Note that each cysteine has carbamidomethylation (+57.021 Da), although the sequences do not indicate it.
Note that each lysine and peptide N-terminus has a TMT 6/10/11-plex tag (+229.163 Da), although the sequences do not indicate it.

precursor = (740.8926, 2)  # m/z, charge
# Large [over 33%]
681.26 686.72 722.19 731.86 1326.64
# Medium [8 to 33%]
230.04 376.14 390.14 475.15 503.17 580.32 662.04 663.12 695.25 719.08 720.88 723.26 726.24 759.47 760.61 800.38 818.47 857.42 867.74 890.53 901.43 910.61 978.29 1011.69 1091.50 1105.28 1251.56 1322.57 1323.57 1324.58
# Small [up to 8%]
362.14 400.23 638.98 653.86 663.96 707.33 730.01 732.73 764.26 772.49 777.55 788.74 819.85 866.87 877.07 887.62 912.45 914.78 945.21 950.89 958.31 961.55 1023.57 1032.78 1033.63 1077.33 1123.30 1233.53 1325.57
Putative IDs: {"CLCHTGFK": "99%"}
Mods: only the fixed ones | Formula: C59[13C]8H107N15[15N]2O16S2 | Monoisotopic mass: 1479.7732 Da | Matched intensity: 34% | From protein: Fibrillin-1 (FBN1, P35555) | Residues: 1874-1881 | Order taken from the database: none
Annotation:
ion	m/z
a(1)	362.14
y(1)	376.14
b(1)	390.14
a(2)	475.15
b(2)	503.17
y(3)	580.32
b(3)	663.12
b(3)+i	663.96
y(4)	681.26
precursor-H2O^2	731.86
b(4) or y(5)-H2O	800.38
y(5)	818.47
b(5)	901.43
b(6)	958.31
y(6)	978.29
a(7)	1077.33
y(7)	1091.50
b(7)	1105.28

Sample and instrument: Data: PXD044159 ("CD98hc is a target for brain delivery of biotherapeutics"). The sample analysed here came from Homo sapiens. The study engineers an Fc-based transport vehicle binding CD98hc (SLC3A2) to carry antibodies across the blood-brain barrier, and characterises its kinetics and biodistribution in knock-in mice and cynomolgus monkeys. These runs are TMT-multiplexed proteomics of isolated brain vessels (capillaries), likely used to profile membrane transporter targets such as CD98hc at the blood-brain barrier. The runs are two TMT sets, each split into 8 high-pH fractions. The proteins had been digested by trypsin. The peptide ions were fragmented by CID; the mass spectrometer was Orbitrap Fusion. The fragment scans are low resolution (about ±0.5 m/z).